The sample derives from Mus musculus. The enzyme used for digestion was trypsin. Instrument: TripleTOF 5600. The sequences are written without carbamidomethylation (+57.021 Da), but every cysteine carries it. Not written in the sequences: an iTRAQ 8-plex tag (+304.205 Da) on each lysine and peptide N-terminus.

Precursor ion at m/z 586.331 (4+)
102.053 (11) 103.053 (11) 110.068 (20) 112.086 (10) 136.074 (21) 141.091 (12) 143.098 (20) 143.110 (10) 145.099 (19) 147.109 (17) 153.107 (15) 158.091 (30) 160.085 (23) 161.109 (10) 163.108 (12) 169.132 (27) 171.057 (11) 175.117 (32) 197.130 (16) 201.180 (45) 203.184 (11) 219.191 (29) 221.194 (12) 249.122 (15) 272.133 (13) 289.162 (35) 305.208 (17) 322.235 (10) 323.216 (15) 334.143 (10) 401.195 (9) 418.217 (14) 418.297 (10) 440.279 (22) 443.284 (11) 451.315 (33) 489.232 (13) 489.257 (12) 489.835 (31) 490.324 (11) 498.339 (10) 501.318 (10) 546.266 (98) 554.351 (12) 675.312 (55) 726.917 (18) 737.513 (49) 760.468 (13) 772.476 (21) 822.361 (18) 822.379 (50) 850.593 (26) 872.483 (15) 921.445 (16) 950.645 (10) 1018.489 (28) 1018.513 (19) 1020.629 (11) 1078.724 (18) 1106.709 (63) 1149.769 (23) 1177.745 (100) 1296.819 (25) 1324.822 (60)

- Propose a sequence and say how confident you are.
  KIQQAFPVFEGAEGGR (confidence 99%)

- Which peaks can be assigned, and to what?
  1177.745 = b5; 546.266 = y6; 1106.709 = b4; 1324.822 = b6; 675.312 = y7; 822.379 = y8; 737.513 = b1; 289.162 = y3; 175.117 = y1; 489.835 = b3++; 158.091 = y1-NH3; 1018.489 = y10; 169.132 = internal-PV-CO; 850.593 = b2; 1296.819 = a6; 1078.724 = a4; 921.445 = y9; 197.130 = internal-PV; 272.133 = y3-NH3; 489.232 = y5; 950.645 = a3; 334.143 = internal-FEG; 112.086 = imm(R-NH3)

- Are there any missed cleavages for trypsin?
  The sequence shows 1: after K1.